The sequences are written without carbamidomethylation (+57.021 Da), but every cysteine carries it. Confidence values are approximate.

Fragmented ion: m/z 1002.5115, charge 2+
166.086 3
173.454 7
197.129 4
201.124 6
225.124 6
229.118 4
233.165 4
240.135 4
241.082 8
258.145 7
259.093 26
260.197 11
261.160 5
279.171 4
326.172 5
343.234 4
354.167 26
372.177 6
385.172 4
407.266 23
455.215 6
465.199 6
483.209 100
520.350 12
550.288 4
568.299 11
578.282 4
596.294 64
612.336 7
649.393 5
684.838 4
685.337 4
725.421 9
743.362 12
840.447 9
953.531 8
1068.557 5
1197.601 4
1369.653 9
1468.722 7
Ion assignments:
  166.086 y1
  261.160 y2-H2O
  279.171 y2
  612.336 b6
  725.421 b7
  840.447 b8
  953.531 b9
  1068.557 b10
  1197.601 b11
  1369.653 b13
  1468.722 b14
Proposed peptide: KPSAEVIDIDEN[+0.9840]GVISGLF (prob. 95%)
Precursor mass error: -0.7 ppm; Explained intensity: 16%; Bond coverage: 10 of 18; Organism: Fusobacterium nucleatum; Residues whose order the peaks leave open: K1-V6, N12-G13, I15-G17

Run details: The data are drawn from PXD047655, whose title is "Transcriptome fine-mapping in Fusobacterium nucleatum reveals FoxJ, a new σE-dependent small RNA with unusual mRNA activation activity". Derived from Fusobacterium nucleatum subsp. nucleatum ATCC 23726. Experimental condition: strain: ATCC 23726; material: cells; genome: NZ_CP028109.1. Enzyme used for proteolysis: trypsin. Fragment spectra were generated by HCD and measured on Orbitrap Fusion.